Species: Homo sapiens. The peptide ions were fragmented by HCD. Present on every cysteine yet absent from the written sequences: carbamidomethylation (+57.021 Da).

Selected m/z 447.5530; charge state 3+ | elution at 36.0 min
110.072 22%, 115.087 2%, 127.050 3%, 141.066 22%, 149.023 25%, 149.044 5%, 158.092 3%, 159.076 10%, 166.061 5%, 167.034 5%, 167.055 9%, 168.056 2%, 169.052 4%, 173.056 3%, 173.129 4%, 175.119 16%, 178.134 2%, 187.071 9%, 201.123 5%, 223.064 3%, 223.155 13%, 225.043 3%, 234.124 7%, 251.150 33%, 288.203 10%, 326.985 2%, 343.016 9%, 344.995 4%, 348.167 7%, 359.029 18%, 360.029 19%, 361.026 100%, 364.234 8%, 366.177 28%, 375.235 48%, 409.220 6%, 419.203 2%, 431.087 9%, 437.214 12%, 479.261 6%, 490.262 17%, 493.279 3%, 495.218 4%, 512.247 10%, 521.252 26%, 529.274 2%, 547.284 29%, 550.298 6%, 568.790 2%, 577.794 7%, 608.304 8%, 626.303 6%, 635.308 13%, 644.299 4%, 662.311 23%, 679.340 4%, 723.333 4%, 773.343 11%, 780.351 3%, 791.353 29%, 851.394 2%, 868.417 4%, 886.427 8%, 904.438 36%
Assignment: ADLHIEDGDSIR
Confidence: firm
PTMs: none
Molecular formula: C55H89N17O22
Calculated monoisotopic mass: 1339.6368 Da
Mass error: +0.3 ppm
Explained intensity: 63%
Taxon: Homo sapiens
Neutral mass: 1339.637 Da
Order taken from the database: none
Explained peaks: 375.235: y3; 904.438: y8; 251.150: int LH; 547.284: y5; 791.353: y7; 366.177: int DLH; 521.252: y9++; 662.311: y6; 110.072: Imm-H; 490.262: y4; 175.119: y1; 635.308: y11++; 223.155: int LH-CO; 437.214: b4; 773.343: y7-H2O; 512.247: y9-H2O++; 288.203: y2; 159.076: a2; 187.071: b2; 886.427: y8-H2O; 364.234: int LHI; 577.794: y10++; 550.298: b5; 626.303: y11-H2O++; 479.261: int DLHI; 409.220: a4; 201.123: int SI; 679.340: b6; 644.299: y6-H2O; 173.129: int SI-CO; 495.218: int HIED; 173.056: int DG; 158.092: y1-NH3; 493.279: int LHIE; 568.790: y10-H2O++; 529.274: y5-H2O; 851.394: b8; 419.203: b4-H2O